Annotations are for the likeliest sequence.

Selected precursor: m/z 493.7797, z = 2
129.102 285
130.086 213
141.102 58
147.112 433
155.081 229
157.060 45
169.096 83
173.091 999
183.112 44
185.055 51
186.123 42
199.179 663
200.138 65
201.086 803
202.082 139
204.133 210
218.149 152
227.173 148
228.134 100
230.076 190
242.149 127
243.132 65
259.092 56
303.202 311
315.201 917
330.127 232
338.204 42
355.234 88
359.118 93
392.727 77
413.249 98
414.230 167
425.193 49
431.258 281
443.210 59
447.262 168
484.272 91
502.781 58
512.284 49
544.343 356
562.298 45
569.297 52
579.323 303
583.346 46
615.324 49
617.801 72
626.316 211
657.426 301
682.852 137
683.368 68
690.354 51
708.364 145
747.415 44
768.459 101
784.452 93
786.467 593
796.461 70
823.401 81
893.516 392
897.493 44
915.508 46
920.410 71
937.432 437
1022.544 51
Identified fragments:
147.112,y1
204.133,y2
303.202,y3
431.258,y4
544.343,y5
657.426,y6
786.467,y7
915.508,y8
201.086,b2
330.127,b3
443.210,b4
129.102,y1-H2O
130.086,y1-NH3
186.123,y2-H2O
413.249,y4-H2O
414.230,y4-NH3
768.459,y7-H2O
897.493,y8-H2O
173.091,a2
199.179,int. LI-CO
200.138,int. QV-CO
227.173,int. LI
228.134,int. QV
242.149,int. IQ
243.132,int. EL
259.092,int. EE
355.234,int. LIQ
484.272,int. ELIQ
Peptide matches:
1) AEELIQVGK 0.99
Modified residues: none
Chemical formula: C43H75N11O15
Theoretical neutral mass: 985.5444 Da
Precursor mass error: +0.4 ppm
Cleavages seen: 8 of 8
Source protein: Eukaryotic translation initiation factor 3 subunit A (egl-45, P34339)
Protein positions: 16-24
Order not shown by the fragments: none

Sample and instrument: The analysed material came from Caenorhabditis elegans. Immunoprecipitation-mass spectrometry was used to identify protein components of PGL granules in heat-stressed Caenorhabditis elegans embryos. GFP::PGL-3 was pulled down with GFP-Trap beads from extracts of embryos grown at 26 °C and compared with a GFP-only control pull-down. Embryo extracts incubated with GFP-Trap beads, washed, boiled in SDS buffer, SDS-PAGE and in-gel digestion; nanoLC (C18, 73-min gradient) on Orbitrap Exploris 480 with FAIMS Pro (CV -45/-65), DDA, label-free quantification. Experimental condition: material: embryos; treatment: heat stress (26 °C); extract: GFP-Trap immunoprecipitation. Cleavage enzyme: trypsin. Tandem mass spectra were obtained on Orbitrap Exploris 480 by means of HCD fragmentation.